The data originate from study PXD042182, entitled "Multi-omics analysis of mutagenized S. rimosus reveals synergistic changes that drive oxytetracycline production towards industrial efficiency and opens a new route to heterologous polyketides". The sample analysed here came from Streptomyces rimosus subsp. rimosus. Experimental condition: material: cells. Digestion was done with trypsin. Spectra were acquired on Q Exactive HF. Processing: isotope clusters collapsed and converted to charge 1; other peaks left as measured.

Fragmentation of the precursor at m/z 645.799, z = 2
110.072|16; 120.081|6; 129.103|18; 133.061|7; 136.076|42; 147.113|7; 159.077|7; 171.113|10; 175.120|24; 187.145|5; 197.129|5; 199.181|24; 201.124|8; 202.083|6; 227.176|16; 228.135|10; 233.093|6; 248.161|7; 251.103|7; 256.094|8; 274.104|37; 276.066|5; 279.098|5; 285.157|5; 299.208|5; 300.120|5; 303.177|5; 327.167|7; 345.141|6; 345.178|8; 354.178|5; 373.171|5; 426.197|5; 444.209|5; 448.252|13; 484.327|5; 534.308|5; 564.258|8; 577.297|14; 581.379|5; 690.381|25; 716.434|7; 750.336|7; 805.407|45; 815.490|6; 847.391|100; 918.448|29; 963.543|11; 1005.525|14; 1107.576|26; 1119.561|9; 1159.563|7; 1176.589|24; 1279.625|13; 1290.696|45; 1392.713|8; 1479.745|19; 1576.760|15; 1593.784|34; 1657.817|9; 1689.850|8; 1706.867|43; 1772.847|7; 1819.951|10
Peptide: TGDVAPWTC(+57.02)AGR
Assignment confidence: very strong
Close rivals: none in contention
PTMs: carbamidomethylation on C9
Intensity explained: 24%
Cleavages seen: 8 of 11
From protein: histidine kinase (kdpD2, A0ABY3YWL3)
Taxon: Streptomyces rimosus
Measured neutral mass: 1289.583 Da
Residues whose order the peaks leave open: T1-G2, T8-C9, A10-G11
Peak annotations: b2 at 159.077 | y1 at 175.120 | b3-H2O at 256.094 | b3 at 274.104 | y3 at 303.177 | a4 at 345.178 | b4 at 373.171 | b5-H2O at 426.197 | b5 at 444.209 | y5 at 564.258 | y6 at 750.336 | y7 at 847.391